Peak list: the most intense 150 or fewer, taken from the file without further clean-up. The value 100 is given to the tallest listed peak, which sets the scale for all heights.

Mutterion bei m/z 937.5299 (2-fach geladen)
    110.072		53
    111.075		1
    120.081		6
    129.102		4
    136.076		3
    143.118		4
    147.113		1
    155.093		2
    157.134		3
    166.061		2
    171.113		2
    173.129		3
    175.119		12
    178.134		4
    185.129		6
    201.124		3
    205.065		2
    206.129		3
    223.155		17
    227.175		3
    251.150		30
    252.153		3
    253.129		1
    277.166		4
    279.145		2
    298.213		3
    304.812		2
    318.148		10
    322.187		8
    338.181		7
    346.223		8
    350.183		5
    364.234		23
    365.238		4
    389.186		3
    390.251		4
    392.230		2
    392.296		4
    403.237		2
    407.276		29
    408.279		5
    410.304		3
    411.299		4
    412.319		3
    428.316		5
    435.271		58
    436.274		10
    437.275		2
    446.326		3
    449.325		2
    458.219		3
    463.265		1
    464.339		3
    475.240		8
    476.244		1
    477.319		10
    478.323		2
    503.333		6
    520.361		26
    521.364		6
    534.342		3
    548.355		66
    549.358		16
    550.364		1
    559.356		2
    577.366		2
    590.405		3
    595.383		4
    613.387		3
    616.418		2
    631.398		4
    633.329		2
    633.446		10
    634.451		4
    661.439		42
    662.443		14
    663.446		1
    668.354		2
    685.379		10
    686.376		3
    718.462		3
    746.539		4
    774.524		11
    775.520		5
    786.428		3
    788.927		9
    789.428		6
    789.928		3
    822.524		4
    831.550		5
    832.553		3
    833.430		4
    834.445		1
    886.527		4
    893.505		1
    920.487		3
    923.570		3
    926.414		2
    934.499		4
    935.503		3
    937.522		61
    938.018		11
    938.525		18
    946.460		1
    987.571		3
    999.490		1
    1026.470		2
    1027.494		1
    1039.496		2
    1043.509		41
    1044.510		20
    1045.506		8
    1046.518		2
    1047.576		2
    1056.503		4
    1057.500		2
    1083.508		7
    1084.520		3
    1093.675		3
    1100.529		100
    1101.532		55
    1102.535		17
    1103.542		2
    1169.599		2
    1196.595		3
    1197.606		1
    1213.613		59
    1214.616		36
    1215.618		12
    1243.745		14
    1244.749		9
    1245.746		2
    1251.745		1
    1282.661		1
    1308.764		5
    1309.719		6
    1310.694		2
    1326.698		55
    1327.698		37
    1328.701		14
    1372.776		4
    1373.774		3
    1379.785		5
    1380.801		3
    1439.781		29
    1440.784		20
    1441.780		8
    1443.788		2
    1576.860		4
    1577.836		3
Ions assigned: 175.12 is y(1) +R; 338.18 is y(2) +Y; 475.24 is y(3) +H; 685.38 is y(5) +PI; 786.43 is y(6) +T; 946.46 is y(7) +C(+57.02); 1043.51 is y(8) +P; 1100.53 is y(9) +G; 1213.61 is y(10) +L; 1326.70 is y(11) +L; 1439.78 is y(12) +L; 788.93 is y(13)^2 +H; 185.13 is b(2) +LA; 298.21 is b(3) +L; 435.27 is b(4) +H; 548.36 is b(5) +L; 661.44 is b(6) +L; 774.52 is b(7) +L; 831.55 is b(8) +G; 458.22 is y(3)-17; 668.35 is y(5)-17; 1083.51 is y(9)-17; 1196.60 is y(10)-17; 157.13 is a(2); 407.28 is a(4); 520.36 is a(5); 633.45 is a(6); 937.52 is precursor^2; 143.12 is LG-28 internal; 171.11 is LG internal; 223.16 is LH-28 internal; 227.18 is LL internal; 251.15 is LH internal; 322.19 is ALH internal; 364.23 is LHL internal; 477.32 is LHLL internal; 110.07 is imm H; 136.08 is imm Y; 111.08 is imm H 13C; 252.15 is LH internal 13C; 365.24 is LHL internal 13C; 408.28 is a(4) 13C; 436.27 is b(4) 13C; 437.28 is b(4) 13C2; 476.24 is y(3) 13C; 478.32 is LHLL internal 13C; 521.36 is a(5) 13C; 549.36 is b(5) 13C; 550.36 is b(5) 13C2; 634.45 is a(6) 13C; 662.44 is b(6) 13C; 663.45 is b(6) 13C2; 686.38 is y(5) 13C; 775.52 is b(7) 13C; 789.43 is y(13)^2 13C; 789.93 is y(13)^2 13C2; 832.55 is b(8) 13C; 938.02 is precursor^2 13C; 938.53 is precursor^2 13C2; 1044.51 is y(8) 13C; 1045.51 is y(8) 13C2; 1046.52 is y(8) 13C3; 1084.52 is y(9)-17 13C; 1101.53 is y(9) 13C; 1102.54 is y(9) 13C2; 1103.54 is y(9) 13C3; 1197.61 is y(10)-17 13C; 1214.62 is y(10) 13C; 1215.62 is y(10) 13C2; 1327.70 is y(11) 13C; 1328.70 is y(11) 13C2; 1440.78 is y(12) 13C; 1441.78 is y(12) 13C2
Match: LALHLLLGPC(+57.02)TPIHYR
Confidence: 99%
Modifications: carbamidomethylation on C10
Molecular formula: C87H140N24O20S
Calculated mass: 1873.0396 Da
Bond coverage: 13 of 15
Protein: Flavin-containing monooxygenase 5 (FMO5, P49326)
Neutral mass: 1873.045 Da
Residues the ladder does not order: L1-A2, P12-I13

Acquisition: The biological material was derived from Homo sapiens. Sample details: material: liver tissue; method: LC-MS/MS, Q Exactive HF. Proteins were digested with trypsin. For these spectra the fragmentation method was HCD.